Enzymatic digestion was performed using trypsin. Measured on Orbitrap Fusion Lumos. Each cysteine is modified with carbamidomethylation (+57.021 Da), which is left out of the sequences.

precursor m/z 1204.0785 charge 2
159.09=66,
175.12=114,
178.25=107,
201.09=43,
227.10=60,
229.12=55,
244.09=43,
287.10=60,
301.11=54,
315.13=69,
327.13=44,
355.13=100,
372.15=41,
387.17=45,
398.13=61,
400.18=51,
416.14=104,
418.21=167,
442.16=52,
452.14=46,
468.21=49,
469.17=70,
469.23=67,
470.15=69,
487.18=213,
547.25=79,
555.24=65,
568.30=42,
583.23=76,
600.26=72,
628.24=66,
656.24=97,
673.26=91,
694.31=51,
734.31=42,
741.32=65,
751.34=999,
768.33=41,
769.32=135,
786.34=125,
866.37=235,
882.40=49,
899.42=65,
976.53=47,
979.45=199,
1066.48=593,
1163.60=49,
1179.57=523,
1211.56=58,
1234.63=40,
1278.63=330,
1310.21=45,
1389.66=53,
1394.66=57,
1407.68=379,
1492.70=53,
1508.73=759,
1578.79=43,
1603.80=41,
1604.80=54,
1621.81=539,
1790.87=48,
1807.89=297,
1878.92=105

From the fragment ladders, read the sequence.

With m/z 1204.0785 and charge 2+, the precursor has a neutral mass of 2406.142 Da.

From a start of water plus a proton (19.018), the y ions read from the C-terminal end:
y1 175.12: +156.10 = R
y3 418.21: +243.09 = a gap that fits D + Q, or E + N, or G + W (order open)
y4 547.25: +129.04 = E
y5 694.31: +147.06 = F
y6 751.34: +57.03 = G
y7 866.37: +115.03 = D
y8 979.45: +113.08 = L/I
y9 1066.48: +87.03 = S
y10 1179.57: +113.09 = L/I
y11 1278.63: +99.06 = V
y12 1407.68: +129.05 = E
y13 1508.73: +101.05 = T
y14 1621.81: +113.08 = L/I
y15 1807.89: +186.08 = W
y16 1878.92: +71.03 = A
Interval from the last y ion to the full peptide (MH+): 528.23 = residues not identified by this step

The b ladder begins at 1.007 (a proton) and is read from the N-terminus:
b2 229.12: +228.11 = a gap that fits D + L/I, or E + V, or M + P (order open)
b4 400.18: +171.06 = a gap that fits G + N (order open)
b6 600.26: +200.08 = a gap that fits A + E (order open)
b7 786.34: +186.08 = W
b8 899.42: +113.08 = L/I

Between the cleavages of b 400.18 and y 1878.92, by the precursor mass: 129.06 = E

Partial sequence: {228.11}{171.06}EAWLTEVLSLDGFE{243.09}R. Mass does not tell L from I, so L stands for either.

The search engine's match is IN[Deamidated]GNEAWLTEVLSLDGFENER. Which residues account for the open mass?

228.11 = IN[Deamidated] (calculated 228.111)
171.06 = GN (calculated 171.064)
243.09 = NE (calculated 243.086)
Its calculated mass is 2406.134 Da, and the precursor gives 2406.142.

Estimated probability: 0.95
Labelled peaks: y1 = 175.12; y3 = 418.21; y4 = 547.25; y5 = 694.31; y6 = 751.34; y7 = 866.37; y8 = 979.45; y9 = 1066.48; y10 = 1179.57; y11 = 1278.63; y12 = 1407.68; y13 = 1508.73; y14 = 1621.81; y15 = 1807.89; y16 = 1878.92; b2 = 229.12; b4 = 400.18; b6 = 600.26; b7 = 786.34; b8 = 899.42; y6-NH3 = 734.31; y12-H2O = 1389.66; y14-H2O = 1603.80; y15-NH3 = 1790.87; b6-NH3 = 583.23; b7-H2O = 768.33; b7-NH3 = 769.32; b8-NH3 = 882.40; b11-NH3 = 1211.56; internal EA = 201.09; internal NE = 244.09; internal N[Deamidated]GN = 287.10; internal GNE = 301.11; internal NEA = 315.13; internal GNEA = 372.15; internal EAW = 387.17; internal N[Deamidated]GNE = 416.14; W immonium = 159.09; y14-H2O isotope = 1604.80